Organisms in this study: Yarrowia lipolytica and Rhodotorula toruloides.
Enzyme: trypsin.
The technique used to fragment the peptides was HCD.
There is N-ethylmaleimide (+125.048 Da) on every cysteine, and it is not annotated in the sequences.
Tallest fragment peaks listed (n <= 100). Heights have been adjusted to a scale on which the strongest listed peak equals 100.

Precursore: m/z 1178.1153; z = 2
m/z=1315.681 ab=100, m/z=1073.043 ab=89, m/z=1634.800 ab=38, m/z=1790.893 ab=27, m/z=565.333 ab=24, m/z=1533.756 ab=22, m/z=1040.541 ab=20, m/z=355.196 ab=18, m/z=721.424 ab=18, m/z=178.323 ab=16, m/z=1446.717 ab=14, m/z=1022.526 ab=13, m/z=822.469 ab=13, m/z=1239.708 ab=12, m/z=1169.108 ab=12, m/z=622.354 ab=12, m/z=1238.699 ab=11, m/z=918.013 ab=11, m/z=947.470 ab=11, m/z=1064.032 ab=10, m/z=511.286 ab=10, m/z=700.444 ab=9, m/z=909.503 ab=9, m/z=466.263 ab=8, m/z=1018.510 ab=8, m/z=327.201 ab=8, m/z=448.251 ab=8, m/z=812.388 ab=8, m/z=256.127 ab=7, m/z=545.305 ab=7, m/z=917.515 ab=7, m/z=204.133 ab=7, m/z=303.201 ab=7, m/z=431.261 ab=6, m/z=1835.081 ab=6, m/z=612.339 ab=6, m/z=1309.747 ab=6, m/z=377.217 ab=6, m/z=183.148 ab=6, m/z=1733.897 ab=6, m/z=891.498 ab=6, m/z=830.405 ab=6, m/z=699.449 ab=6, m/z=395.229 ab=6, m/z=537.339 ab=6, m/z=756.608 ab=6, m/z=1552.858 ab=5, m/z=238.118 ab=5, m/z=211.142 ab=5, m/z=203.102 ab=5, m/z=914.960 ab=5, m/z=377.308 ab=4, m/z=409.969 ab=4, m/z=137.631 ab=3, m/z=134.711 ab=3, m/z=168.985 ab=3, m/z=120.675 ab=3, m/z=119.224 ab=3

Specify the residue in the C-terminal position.
Lysine, K.

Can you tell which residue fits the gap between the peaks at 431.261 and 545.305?
They sit 114.044 apart, and that matches asparagine (N) (residue mass 114.043).

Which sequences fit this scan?
PLPSAVGVTSMPSLASSEVNGAVGK
Match probability: 99%

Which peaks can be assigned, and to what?
204.133	y2
303.201	y3
431.261	y5
545.305	y6
947.470	y10
1018.510	y11
1315.681	y14
1446.717	y15
1533.756	y16
1634.800	y17
1790.893	y19
1073.043	y23^2
211.142	b2
395.229	b4
466.263	b5
565.333	b6
622.354	b7
721.424	b8
822.469	b9
909.503	b10
1040.541	b11
1064.032	y23-H2O^2
377.217	b4-H2O
448.251	b5-H2O
891.498	b10-H2O
1022.526	b11-H2O
183.148	a2
537.339	a6
1169.108	p-H2O^2
238.118	PSA-H2O internal
256.127	PSA internal
327.201	AVGV internal
355.196	PSAV internal
511.286	PSAVGV internal

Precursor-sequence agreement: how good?
+0.4 ppm, based on a calculated m/z of 1178.1149.

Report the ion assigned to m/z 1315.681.
The peak at m/z 1315.681 comes from y14, that is, the last 14 residues (PSLASSEVNGAVGK), charge 1+.

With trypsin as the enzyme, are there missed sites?
It has none.

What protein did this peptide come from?
Uncharacterized protein (FGENESH: predicted gene_5.342, A0A0K3CI94, Rhodotorula toruloides), residues 593 to 617.